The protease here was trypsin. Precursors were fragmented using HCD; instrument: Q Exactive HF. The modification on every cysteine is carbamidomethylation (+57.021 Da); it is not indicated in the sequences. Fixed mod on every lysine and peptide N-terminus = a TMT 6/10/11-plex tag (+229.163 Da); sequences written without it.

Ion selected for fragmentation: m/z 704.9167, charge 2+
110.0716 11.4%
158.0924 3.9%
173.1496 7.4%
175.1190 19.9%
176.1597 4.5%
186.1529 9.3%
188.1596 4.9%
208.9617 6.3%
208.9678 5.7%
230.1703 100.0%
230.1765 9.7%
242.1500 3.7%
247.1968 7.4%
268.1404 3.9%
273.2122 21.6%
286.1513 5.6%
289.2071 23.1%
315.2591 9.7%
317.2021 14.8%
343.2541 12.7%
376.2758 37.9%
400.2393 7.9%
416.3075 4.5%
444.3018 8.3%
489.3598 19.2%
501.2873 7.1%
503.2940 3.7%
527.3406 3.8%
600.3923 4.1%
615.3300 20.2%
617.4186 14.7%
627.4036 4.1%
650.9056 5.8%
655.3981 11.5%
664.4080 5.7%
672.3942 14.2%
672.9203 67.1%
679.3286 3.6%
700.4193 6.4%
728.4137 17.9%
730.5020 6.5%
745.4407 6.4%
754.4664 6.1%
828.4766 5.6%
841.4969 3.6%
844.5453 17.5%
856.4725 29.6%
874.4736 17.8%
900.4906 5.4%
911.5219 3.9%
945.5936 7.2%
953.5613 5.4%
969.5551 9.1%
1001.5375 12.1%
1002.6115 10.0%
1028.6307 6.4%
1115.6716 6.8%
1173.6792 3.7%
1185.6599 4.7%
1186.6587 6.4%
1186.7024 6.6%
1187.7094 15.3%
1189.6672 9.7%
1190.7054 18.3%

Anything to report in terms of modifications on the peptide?
Yes, as follows: oxidation on M2.

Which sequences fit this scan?
SM(+15.99)TNLQIK
Confidence: near certain, 99%

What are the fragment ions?
m/z 376.28: y1
m/z 489.36: y2
m/z 617.42: y3
m/z 730.50: y4
m/z 844.55: y5
m/z 945.59: y6
m/z 317.20: b1
m/z 679.33: b4
m/z 600.39: y3-NH3
m/z 1028.63: y7-CH4SO
m/z 400.24: b2-CH4SO
m/z 501.29: b3-CH4SO
m/z 615.33: b4-CH4SO
m/z 728.41: b5-CH4SO
m/z 856.47: b6-CH4SO
m/z 969.56: b7-CH4SO
m/z 289.21: a1
m/z 672.92: precursor-CH4SO++
m/z 230.17: tag ion

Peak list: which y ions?
y1, y2, y3, y4, y5 and y6.

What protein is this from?
ATP-dependent RNA helicase DDX19A (DDX19A, Q9NUU7), residues 19 to 26.